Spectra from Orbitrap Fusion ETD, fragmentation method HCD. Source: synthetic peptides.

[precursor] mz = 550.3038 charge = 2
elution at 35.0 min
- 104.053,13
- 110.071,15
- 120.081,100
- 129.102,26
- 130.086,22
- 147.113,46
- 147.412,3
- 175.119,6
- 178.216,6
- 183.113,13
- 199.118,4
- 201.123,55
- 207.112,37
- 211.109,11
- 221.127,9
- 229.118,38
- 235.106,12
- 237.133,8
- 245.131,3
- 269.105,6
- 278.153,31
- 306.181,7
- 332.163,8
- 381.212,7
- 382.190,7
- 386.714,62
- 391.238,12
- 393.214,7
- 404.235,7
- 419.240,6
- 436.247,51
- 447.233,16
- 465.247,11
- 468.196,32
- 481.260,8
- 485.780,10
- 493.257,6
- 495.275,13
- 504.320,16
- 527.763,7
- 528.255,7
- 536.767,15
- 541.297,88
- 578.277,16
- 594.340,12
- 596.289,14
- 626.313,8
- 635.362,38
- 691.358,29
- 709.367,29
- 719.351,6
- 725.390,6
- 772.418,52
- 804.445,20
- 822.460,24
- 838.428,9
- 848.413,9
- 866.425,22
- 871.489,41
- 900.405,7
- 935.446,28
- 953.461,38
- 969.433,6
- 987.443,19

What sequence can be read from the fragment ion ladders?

Precursor neutral mass is 1098.593 Da (m/z 550.3038, charge state 2+).

Reading from the C-terminal end, the y series starts at water plus a proton (19.018):
y1 147.113: +128.095 = K
y2 278.153: +131.040 = M
y3 391.238: +113.085 = L/I
y4 504.320: +113.082 = L/I
y5 635.362: +131.042 = M
y6 772.418: +137.056 = H
y7 871.489: +99.071 = V
From the last y ion to the intact peptide (MH+): 228.11 = a gap, perhaps D + L/I, or E + V, or M + P

b ions: N-terminus first, starting mass one proton (1.007):
b2 229.118: +228.111 = a gap, perhaps D + L/I, or E + V, or M + P
b4 465.247: +236.129 = a gap, perhaps H + V
b5 596.289: +131.042 = M
b6 709.367: +113.078 = L/I
b7 822.460: +113.093 = L/I
Gap from the last b ion to MH+ - H2O: 259.13 = a gap, perhaps K + M

Together the steps give [228.111]VHMLLMK, with each open stretch written as its mass. L = Leu or Ile.

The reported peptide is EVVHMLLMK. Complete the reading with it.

228.111: EV, 228.111 by calculation
Its calculated mass is 1098.593 Da, and the precursor gives 1098.593.

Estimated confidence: 0.99
Labelled peaks:
mz,ion
147.113,y1
278.153,y2
391.238,y3
504.320,y4
635.362,y5
772.418,y6
386.714,y6++
871.489,y7
436.247,y7++
485.780,y8++
229.118,b2
465.247,b4
596.289,b5
709.367,b6
822.460,b7
129.102,y1-H2O
130.086,y1-NH3
211.109,b2-H2O
447.233,b4-H2O
578.277,b5-H2O
691.358,b6-H2O
804.445,b7-H2O
201.123,a2
541.297,precursor-H2O++
237.133,internal VH
245.131,internal ML
269.105,internal HM
382.190,internal HML
481.260,internal VHML
495.275,internal HMLL
104.053,immonium M
110.071,immonium H